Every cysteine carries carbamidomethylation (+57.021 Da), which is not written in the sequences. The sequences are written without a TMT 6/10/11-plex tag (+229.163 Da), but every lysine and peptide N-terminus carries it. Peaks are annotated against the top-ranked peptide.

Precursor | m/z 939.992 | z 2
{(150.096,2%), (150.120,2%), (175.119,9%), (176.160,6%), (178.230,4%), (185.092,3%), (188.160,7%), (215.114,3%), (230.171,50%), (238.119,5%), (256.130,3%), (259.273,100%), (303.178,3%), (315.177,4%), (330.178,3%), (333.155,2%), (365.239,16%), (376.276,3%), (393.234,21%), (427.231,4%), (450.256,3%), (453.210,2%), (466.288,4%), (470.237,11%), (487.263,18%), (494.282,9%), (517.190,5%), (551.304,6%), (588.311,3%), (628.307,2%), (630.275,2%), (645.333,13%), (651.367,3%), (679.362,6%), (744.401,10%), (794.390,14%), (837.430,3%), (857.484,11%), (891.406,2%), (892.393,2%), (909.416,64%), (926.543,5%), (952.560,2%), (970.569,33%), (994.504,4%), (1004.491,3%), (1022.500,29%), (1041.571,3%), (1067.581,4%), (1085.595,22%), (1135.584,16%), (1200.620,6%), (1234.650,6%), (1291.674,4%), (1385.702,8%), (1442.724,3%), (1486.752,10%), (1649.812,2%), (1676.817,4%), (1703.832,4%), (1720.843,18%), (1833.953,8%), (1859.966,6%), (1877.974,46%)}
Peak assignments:
| m/z | ion |
|---|---|
| 175.119 | y1 |
| 185.092 | internal PS |
| 215.114 | y2-NH3 |
| 230.171 | intact tag |
| 238.119 | internal GTP-H2O |
| 256.130 | internal GTP |
| 303.178 | y3 |
| 365.239 | a1 |
| 393.234 | b1 |
| 466.288 | a2 |
| 470.237 | y5-NH3 |
| 487.263 | y5 |
| 494.282 | b2 |
| 551.304 | b3 |
| 588.311 | y6 |
| 628.307 | y7-NH3 |
| 645.333 | y7 |
| 651.367 | a4 |
| 679.362 | b4 |
| 744.401 | y8 |
| 794.390 | b5 |
| 857.484 | y9 |
| 891.406 | b6-H2O |
| 892.393 | b6-NH3 |
| 909.416 | b6 |
| 952.560 | y10-H2O |
| 970.569 | y10 |
| 994.504 | a7 |
| 1004.491 | b7-H2O |
| 1022.500 | b7 |
| 1067.581 | y11-H2O |
| 1085.595 | y11 |
| 1135.584 | b8 |
| 1200.620 | y12 |
| 1234.650 | b9 |
| 1291.674 | b10 |
| 1385.702 | y14 |
| 1486.752 | y15 |
Matches:
#1 YTGQDDIIVGTPSAGR, 99%
Mods: only the fixed ones
Molecular formula: C78[13C]4H132N21[15N]O28
Share of listed intensity explained: 63%
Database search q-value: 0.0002
Protein match: Surfactin synthase subunit 1 (srfAA, P27206)
Protein positions: 1308-1323
Organism: Bacillus subtilis

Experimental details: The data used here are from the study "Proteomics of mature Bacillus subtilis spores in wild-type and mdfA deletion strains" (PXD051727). In terms of species, the sample is from Bacillus subtilis PY79. Recorded for this sample: strain: PY79; material: mature spores; extract: high pH reversed-phase peptide fraction; fraction: 2. The digest was prepared with trypsin. MS instrument: Orbitrap Fusion.